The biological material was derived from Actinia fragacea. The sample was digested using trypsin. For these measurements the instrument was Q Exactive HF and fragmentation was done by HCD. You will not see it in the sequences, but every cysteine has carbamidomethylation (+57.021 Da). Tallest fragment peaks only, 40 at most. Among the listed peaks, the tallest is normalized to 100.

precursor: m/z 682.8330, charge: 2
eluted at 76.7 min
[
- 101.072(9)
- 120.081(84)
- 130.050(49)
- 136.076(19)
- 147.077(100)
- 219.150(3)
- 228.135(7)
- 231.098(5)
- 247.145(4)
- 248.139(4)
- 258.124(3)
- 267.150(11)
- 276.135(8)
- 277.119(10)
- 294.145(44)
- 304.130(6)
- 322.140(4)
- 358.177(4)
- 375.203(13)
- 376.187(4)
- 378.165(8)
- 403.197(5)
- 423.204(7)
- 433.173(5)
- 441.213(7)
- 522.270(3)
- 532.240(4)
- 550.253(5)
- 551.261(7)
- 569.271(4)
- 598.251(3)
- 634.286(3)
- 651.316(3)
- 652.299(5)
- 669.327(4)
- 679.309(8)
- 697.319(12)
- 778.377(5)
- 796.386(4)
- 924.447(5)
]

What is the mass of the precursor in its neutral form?
The calculation (m/z − 1.00728) × 2 returns 1363.651 Da.

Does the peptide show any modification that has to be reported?
No reportable modification.

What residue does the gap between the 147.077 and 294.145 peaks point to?
Here the gap is 147.068, a match for phenylalanine (F) with its residue mass of 147.068.

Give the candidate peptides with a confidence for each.
VGYTEFVQFFQ
Estimated confidence: firm

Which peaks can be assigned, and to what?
{"y1": 147.08, "immonium F": 120.08, "y1-17": 130.05, "y2": 294.15, "immonium Y": 136.08, "internal FVQ": 375.20, "b6": 697.32, "y2-17": 277.12, "immonium Q": 101.07, "y2-18": 276.14, "b6-18": 679.31, "internal TEF": 378.17, "internal VQ": 228.14, "y4-18": 551.26, "y3-18": 423.20, "y3": 441.21, "internal GYT-18": 304.13, "b4-18": 403.20, "b7-18": 778.38, "b8": 924.45, "internal TE": 231.10, "b5": 550.25, "b7": 796.39, "a6": 669.33, "b5-18": 532.24, "internal EFV-18": 358.18, "y4": 569.27, "internal EFV": 376.19, "internal FV": 247.15, "internal GYT": 322.14, "internal FV-28": 219.15, "internal FVQF": 522.27, "y5-17": 651.32}